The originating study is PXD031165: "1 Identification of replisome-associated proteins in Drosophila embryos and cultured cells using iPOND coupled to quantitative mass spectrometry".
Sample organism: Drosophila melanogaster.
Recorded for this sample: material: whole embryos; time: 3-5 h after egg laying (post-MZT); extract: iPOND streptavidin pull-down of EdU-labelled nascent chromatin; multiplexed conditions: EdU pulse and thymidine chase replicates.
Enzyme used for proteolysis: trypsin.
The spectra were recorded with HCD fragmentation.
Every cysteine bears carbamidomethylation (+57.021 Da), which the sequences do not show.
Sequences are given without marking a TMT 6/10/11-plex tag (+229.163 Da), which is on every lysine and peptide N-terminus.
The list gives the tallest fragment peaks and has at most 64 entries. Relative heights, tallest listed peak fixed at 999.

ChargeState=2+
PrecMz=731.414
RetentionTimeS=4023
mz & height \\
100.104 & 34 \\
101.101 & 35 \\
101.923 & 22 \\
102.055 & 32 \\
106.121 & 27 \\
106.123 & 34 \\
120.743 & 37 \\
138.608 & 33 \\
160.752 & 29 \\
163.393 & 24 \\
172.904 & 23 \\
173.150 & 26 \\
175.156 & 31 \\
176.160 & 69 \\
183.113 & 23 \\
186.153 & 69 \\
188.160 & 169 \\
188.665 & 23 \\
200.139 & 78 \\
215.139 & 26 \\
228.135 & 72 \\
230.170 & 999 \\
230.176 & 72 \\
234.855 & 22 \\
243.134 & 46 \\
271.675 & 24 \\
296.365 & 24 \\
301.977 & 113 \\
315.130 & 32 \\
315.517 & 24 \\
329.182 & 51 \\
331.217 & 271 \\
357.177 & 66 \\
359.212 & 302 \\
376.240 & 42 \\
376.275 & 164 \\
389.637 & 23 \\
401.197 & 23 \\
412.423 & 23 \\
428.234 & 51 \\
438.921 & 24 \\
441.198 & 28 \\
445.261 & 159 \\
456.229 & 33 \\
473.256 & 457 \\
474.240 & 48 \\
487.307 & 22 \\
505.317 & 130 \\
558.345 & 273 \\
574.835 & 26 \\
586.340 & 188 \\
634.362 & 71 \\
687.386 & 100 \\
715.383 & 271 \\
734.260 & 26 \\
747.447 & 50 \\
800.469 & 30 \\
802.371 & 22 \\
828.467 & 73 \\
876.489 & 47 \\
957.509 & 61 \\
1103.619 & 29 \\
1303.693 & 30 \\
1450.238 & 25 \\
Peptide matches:
1) ENIELEEK - high, 99%
PTMs: only the fixed ones; Monoisotopic mass: 1460.8128 Da; Bonds covered: 7 of 7; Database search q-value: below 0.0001; Protein: Chromatin-remodeling complex ATPase chain Iswi (Iswi, Q24368); Residues: 966-973
Ion assignments:
| m/z | ion |
|---|---|
| 102.055 | imm(E) |
| 200.139 | NI-CO internal |
| 215.139 | IE-CO internal |
| 228.135 | NI internal |
| 230.170 | intact tag |
| 243.134 | IE internal |
| 331.217 | a1 |
| 357.177 | NIE internal |
| 359.212 | b1 |
| 376.275 | y1 |
| 445.261 | a2 |
| 456.229 | b2-NH3 |
| 473.256 | b2 |
| 487.307 | y2-H2O |
| 505.317 | y2 |
| 558.345 | a3 |
| 586.340 | b3 |
| 634.362 | y3 |
| 687.386 | a4 |
| 715.383 | b4 |
| 747.447 | y4 |
| 800.469 | a5 |
| 828.467 | b5 |
| 876.489 | y5 |
| 957.509 | b6 |
| 1103.619 | y7 |